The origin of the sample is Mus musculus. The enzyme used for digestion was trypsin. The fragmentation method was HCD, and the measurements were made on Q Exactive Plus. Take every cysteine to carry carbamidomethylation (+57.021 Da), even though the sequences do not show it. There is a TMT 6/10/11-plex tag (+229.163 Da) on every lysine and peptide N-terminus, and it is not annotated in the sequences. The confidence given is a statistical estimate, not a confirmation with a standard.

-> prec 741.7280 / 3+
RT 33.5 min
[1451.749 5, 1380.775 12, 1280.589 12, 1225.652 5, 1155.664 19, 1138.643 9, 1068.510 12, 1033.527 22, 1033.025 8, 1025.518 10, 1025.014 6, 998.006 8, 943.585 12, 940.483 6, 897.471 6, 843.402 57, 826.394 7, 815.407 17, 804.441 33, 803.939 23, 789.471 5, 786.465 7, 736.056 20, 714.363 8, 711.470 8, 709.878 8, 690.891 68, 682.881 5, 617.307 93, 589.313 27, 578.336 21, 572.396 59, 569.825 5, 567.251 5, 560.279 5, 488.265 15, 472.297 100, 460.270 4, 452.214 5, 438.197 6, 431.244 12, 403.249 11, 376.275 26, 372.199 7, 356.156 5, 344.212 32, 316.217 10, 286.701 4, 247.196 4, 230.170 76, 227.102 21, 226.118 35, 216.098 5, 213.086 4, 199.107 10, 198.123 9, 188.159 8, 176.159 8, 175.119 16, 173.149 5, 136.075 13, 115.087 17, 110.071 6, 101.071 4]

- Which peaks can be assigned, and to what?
  imm. Q at 101.071 | internal PQ-CO at 198.123 | internal EP-CO at 199.107 | internal PD at 213.086 | internal SQ at 216.098 | internal PQ at 226.118 | internal EP at 227.102 | intact tag at 230.170 | y3^2 at 286.701 | a1 at 316.217 | b1 at 344.212 | internal SQR at 372.199 | y1 at 376.275 | a2 at 403.249 | b2 at 431.244 | internal PQPD at 438.197 | internal PEPQ at 452.214 | a3 at 460.270 | y6^2 at 472.297 | b3 at 488.265 | y8-NH3^2 at 569.825 | y3 at 572.396 | y8^2 at 578.336 | a4 at 589.313 | b4 at 617.307 | y10^2 at 690.891 | y4-NH3 at 711.470 | b5 at 714.363 | p-NH3^3 at 736.056 | y12^2 at 803.939 | y12^2 M+1 at 804.441 | a6 at 815.407 | b13^2 at 826.394 | b6 at 843.402 | y15^2 at 940.483 | y6 at 943.585 | b8 at 1068.510 | y8-NH3 at 1138.643 | y8 at 1155.664 | b10 at 1280.589 | y10 at 1380.775

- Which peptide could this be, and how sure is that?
  NSGEPEPQPDSQRPVK (confidence 0.99)